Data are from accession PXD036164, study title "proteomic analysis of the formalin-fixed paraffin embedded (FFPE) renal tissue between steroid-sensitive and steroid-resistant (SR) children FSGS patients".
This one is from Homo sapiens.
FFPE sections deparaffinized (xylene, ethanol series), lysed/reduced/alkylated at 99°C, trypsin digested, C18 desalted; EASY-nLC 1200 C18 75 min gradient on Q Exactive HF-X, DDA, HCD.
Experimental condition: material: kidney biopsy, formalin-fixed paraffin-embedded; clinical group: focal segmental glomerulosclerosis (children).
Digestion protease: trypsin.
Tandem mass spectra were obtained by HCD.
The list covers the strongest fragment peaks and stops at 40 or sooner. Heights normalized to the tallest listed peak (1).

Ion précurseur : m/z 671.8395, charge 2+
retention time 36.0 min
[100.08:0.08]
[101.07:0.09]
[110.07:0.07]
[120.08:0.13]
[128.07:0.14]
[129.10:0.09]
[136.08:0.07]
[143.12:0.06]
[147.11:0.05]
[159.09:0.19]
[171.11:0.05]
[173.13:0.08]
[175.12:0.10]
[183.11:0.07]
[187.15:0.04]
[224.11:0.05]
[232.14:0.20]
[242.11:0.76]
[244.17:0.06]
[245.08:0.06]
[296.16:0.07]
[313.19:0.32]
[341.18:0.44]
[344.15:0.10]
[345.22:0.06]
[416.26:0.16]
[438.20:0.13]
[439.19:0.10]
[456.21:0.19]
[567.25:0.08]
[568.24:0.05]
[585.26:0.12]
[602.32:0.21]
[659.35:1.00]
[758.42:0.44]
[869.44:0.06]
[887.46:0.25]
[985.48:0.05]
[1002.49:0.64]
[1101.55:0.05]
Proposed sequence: [Formyl]-VNVDEVGGEALGR (90%)
Elemental formula: C55H91N17O22
Precursor error: +8.9 ppm
Cleavages seen: 11 of 12
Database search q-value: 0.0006
Order not fixed by the main ion series: G8-E9
Marked peaks: {"659.35": "y7", "242.11": "b2", "1002.49": "y10", "341.18": "b3", "758.42": "y8", "313.19": "a3", "887.46": "y9", "602.32": "y6", "232.14": "y2", "456.21": "b4", "416.26": "y4", "128.07": "b1", "438.20": "b4-H2O", "585.26": "b5", "175.12": "y1", "344.15": "internal VDE", "439.19": "b4-NH3", "100.08": "a1", "567.25": "b5-H2O", "345.22": "y3", "245.08": "internal DE", "869.44": "y9-H2O", "143.12": "internal LG-CO", "224.11": "b2-H2O", "171.11": "internal LG", "1101.55": "y11", "985.48": "y10-NH3"}